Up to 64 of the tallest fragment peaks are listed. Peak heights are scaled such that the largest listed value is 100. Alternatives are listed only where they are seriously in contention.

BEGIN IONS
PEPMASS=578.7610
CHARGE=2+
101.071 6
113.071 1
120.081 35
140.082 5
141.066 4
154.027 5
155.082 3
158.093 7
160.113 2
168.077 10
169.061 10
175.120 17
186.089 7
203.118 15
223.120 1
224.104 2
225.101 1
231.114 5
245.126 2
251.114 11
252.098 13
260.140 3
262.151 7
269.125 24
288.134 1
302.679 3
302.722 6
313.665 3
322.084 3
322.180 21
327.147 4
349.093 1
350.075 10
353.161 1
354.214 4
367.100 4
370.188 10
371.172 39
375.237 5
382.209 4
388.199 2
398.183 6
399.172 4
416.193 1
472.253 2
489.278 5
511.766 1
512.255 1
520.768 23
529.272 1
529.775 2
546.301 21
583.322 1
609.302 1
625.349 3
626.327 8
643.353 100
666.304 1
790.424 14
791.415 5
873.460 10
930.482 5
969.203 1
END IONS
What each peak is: 175.120 = y1 | 262.151 = y2 | 375.237 = y3 | 489.278 = y4 | 546.301 = y5 | 643.353 = y6 | 322.180 = y6(2+) | 790.424 = y7 | 186.089 = b2 | 367.100 = b3 | 245.126 = y2-NH3 | 472.253 = y4-NH3 | 529.272 = y5-NH3 | 625.349 = y6-H2O | 626.327 = y6-NH3 | 313.665 = y6-NH3(2+) | 873.460 = y8-H3PO4 | 930.482 = y9-H3PO4 | 168.077 = b2-H2O | 169.061 = b2-NH3 | 269.125 = b3-H3PO4 | 349.093 = b3-H2O | 350.075 = b3-NH3 | 416.193 = b4-H3PO4 | 101.071 = a1 | 158.093 = a2 | 529.775 = precursor-H3PO4(2+) | 155.082 = PG internal | 382.209 = PGNL internal | 120.081 = immonium F
Rank 1: QGT[+79.9663]FPGNLSR
Reliability: very high, 99%
Formula: C46H74N15O18P
Calculated mass: 1155.5074 Da
Precursor error: +0.1 ppm
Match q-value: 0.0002
Protein match: MIF4G domain-containing protein (NCU07868, U9WGE0)
Protein's organism: Neurospora crassa
Precursor neutral mass: 1155.507 Da

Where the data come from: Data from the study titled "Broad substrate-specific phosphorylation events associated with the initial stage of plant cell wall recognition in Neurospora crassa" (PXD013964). Sample organism: Neurospora crassa. Sample details: strain: FGSC 2489; genotype: wild type; medium: Vogel's salts, pre-grown on 2% sucrose; treatment: cellobiose; dose: 0.5%; time: 2 minute; extract: IMAC phosphopeptide enrichment. Enzyme: trypsin. The mass spectrometer used for acquisition was Q Exactive.